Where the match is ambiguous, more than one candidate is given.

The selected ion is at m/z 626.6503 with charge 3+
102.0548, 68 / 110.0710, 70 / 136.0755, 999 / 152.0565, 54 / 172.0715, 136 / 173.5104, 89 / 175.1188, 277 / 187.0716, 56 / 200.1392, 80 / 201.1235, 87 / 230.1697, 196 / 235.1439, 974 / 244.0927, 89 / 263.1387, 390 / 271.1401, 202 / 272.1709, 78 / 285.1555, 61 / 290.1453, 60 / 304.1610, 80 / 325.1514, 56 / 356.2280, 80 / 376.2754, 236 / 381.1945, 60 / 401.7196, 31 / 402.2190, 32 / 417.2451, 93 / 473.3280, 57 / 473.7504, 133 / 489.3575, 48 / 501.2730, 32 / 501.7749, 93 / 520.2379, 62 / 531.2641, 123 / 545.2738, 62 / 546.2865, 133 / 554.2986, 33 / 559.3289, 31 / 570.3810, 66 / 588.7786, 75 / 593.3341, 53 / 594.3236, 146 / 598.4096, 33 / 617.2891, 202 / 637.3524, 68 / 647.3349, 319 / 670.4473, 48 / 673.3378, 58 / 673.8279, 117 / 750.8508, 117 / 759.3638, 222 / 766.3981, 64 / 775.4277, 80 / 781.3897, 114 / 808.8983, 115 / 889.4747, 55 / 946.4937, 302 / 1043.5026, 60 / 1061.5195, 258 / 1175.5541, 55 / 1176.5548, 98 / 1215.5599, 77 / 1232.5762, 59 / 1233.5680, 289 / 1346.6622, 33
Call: (+42.01)-K(+229.16)ASSGDQGSPPC(+57.02)FLR
Reliability: 90%
PTMs: acetylation on the N-terminus, a TMT 6/10/11-plex tag on K1 and carbamidomethylation on C12
Bond coverage: 5 of 14
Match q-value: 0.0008
Protein: Obscurin-like protein 1 (OBSL1, O75147)
Location: 2-16
Species: Homo sapiens
Order not shown by the fragments: K1-S4, Q7-S9, P10-L14
Interpreted peaks: y1 175.1188; intact tag 230.1697; y9^2 531.2641; b9^2 545.2738; y10^2 588.7786; y11^2 617.2891; y9-H2O 1043.5026; y9 1061.5195; y10 1176.5548; y11-H2O 1215.5599; y11 1233.5680

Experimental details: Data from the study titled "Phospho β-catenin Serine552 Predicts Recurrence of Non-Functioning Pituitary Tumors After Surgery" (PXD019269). Species sampled: Homo sapiens. Recorded for this sample: material: pituitary tumour tissue; clinical group: non-functioning pituitary tumour; extract: TiO2 phosphopeptide enrichment; tmt channels: non-invasive/non-recurrent (126), invasive (127, 129), recurrent (130); fraction: bRPLC fraction 2. Proteins were cut into peptides with trypsin. Recorded with HCD fragmentation (instrument: LTQ Orbitrap).